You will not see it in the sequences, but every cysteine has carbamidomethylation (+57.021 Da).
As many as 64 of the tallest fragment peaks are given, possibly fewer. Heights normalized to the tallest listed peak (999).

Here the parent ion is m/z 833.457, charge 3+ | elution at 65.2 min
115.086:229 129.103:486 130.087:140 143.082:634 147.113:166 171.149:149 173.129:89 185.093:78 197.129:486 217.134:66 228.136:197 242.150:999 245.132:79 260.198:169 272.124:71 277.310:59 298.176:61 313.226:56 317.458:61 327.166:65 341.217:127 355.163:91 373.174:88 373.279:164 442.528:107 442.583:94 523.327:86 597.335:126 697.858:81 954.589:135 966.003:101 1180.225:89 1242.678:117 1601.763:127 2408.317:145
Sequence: AAVVGDTVGDPFKDTAGPSINILIK, probability 0.90
Modifications: none | Elemental formula: C112H184N28O36 | Theoretical neutral mass: 2497.3428 Da | Share of listed intensity explained: 66% | Bond coverage: 8 of 24 | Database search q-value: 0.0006 | Observed mass: 2497.349 Da
Explained peaks: 147.113 y1 +K; 260.198 y2 +I; 373.279 y3 +L; 954.589 y9; 143.082 b2 +AA; 242.150 b3 +V; 341.217 b4 +V; 1601.763 b17; 129.103 y1-H2O; 130.087 y1-NH3; 115.086 a2; 313.226 a4; 185.093 int PS; 228.136 int IN; 272.124 int VGD; 298.176 int PSI; 327.166 int TAGP; 373.174 int VGDT

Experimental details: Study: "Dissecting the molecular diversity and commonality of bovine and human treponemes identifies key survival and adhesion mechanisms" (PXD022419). Recorded for this sample: material: cell pellet. Peptides were produced with trypsin as the protease. Mass spectrometer used: Q Exactive.